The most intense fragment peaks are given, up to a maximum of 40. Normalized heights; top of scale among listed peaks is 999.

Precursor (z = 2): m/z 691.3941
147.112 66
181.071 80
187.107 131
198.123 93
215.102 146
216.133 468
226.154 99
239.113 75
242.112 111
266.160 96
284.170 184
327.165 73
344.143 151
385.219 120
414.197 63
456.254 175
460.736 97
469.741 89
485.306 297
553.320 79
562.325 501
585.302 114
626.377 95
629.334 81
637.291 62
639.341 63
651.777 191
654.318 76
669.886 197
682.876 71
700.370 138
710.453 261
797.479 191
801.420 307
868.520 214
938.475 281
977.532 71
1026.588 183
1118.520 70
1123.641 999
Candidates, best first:
1. (+43.01)-SKPSAASPKPGALK (0.85)
2. another sequence or form (0.15)
Modified residues: carbamylation on the N-terminus
Elemental formula: C60H104N18O19
Monoisotopic mass: 1380.7725 Da
Explained intensity: 51%
Protein: Microtubule-associated protein 1B (Map1b, P15205)
Protein positions: 2258-2271
Measured neutral mass: 1380.774 Da
Peak assignments:
1123.641 y12
562.325 y12++
485.306 y5
710.453 y7
868.520 y9
797.479 y8
1026.588 y11
585.302 b6
242.112 b2-NH3
226.154 internal KP
626.377 y13++
553.320 y12-H2O++
654.318 b7-H2O
327.165 internal PSAA
682.876 parent-NH3++
147.112 y1
414.197 internal PSAAS

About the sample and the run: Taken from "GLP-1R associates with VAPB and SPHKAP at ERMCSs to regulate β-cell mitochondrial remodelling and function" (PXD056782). The analysed material came from Rattus norvegicus. For digestion, trypsin was used. Acquired on Q Exactive with HCD.